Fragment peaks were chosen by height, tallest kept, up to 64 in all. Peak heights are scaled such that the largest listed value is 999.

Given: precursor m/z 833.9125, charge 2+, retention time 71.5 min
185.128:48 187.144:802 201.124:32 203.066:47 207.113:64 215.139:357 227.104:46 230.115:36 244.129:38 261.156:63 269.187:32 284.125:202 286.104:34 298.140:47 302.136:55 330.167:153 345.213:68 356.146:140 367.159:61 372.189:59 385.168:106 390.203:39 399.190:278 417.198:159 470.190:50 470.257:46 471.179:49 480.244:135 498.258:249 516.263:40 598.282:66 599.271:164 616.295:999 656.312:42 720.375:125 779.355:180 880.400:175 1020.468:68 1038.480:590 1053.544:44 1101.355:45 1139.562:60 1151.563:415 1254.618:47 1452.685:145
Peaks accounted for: 187.14 (a(2)); 203.07 (int. DS); 215.14 (b(2)); 227.10 (int. PE); 244.13 (y(2)-NH3); 261.16 (y(2)); 284.13 (int. DSV-H2O); 302.14 (int. DSV); 330.17 (b(3)); 356.15 (int. PEE); 372.19 (y(3)-H2O); 390.20 (y(3)); 399.19 (b(4)-H2O); 417.20 (b(4)); 470.19 (int. PEEN); 498.26 (b(5)-H2O); 516.26 (b(5)); 598.28 (y(5)-H2O); 599.27 (y(5)-NH3); 616.30 (y(5)); 779.36 (y(6)); 880.40 (y(7)); 1020.47 (y(9)-H2O); 1038.48 (y(9)); 1151.56 (y(10)); 1452.69 (y(13))
ID: TIDSVLGTTYPEENK (very high)
Modifications: none | Theoretical neutral mass: 1665.8097 Da | Precursor mass error: +0.4 ppm | Share of listed intensity explained: 83% | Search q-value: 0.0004 | Precursor neutral mass: 1665.810 Da | Residues whose order the peaks leave open: T1-I2, G7-T8, P11-E12, N14-K15

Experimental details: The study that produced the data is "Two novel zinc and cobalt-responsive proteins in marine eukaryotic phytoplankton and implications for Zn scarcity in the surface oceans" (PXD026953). Sample details: organism: Thalassiosira pseudonana; strain: CCMP1335; material: whole cells; treatment: cobalt added (no zinc); time: log phase; medium: EDTA-buffered trace metal seawater medium. Proteolysis: trypsin. Mass spectrometer used: Q Exactive.